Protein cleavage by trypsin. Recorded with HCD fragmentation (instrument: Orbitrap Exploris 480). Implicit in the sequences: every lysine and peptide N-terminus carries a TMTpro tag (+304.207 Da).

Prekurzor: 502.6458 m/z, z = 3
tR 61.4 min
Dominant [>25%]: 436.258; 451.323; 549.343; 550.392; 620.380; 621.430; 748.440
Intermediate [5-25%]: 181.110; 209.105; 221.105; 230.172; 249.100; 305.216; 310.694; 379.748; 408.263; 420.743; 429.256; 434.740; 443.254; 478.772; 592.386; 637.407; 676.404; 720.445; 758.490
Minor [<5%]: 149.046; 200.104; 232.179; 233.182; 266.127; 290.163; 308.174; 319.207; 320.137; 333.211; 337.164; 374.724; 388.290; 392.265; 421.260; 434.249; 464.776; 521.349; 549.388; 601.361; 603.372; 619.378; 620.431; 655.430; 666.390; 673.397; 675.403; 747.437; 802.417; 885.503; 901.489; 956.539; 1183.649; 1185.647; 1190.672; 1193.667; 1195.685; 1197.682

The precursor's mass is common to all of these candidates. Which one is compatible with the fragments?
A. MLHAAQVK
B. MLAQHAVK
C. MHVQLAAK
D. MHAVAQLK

B.

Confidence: firm
Annotated peaks: 748.440 = b4, 620.380 = b3, 550.392 = y2, 549.343 = b2, 451.323 = y1, 621.430 = y3, 436.258 = b1, 443.254 = b5++, 209.105 = int(HA), 720.445 = a4, 758.490 = y4, 478.772 = b6++, 379.748 = y4++, 305.216 = tag ion, 181.110 = int(HA-CO), 408.263 = a1, 592.386 = a3, 434.740 = b5-NH3++, 521.349 = a2, 308.174 = int(HAV), 956.539 = b6, 885.503 = b5, 337.164 = int(AQH), 434.249 = b5-H2O++, 200.104 = int(AQ), 266.127 = int(QH)